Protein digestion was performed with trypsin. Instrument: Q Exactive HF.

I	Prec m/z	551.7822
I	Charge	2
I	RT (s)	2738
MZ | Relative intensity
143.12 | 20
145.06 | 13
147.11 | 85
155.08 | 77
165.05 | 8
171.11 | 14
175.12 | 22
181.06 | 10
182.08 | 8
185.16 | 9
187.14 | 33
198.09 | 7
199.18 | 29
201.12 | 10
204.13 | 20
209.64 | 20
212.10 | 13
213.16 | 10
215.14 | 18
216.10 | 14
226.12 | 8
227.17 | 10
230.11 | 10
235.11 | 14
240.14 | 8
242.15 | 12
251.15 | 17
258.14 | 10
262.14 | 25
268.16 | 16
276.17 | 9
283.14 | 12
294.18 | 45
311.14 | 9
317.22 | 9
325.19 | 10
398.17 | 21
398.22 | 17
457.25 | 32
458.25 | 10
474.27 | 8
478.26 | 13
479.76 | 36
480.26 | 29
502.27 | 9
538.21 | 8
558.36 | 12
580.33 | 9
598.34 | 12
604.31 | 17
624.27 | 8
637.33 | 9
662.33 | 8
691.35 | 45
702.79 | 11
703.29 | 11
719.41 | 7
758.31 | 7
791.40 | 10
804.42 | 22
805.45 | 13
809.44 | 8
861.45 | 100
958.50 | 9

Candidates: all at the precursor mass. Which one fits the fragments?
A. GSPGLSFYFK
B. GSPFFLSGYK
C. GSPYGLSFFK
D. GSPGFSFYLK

The answer is A. Counting the matched b and y ions gives 10 for A, 5 for B, 7 for C and 6 for D.

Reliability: near certain
Assignments: 145.06 [b_2], 147.11 [y_1], 268.16 [internal PGL], 276.17 [y_2-H2O], 294.18 [y_2], 398.17 [internal SFY], 457.25 [y_3], 479.76 [y_8²⁺], 502.27 [internal PGLSF], 604.31 [y_4], 691.35 [y_5], 804.42 [y_6], 861.45 [y_7], 958.50 [y_8]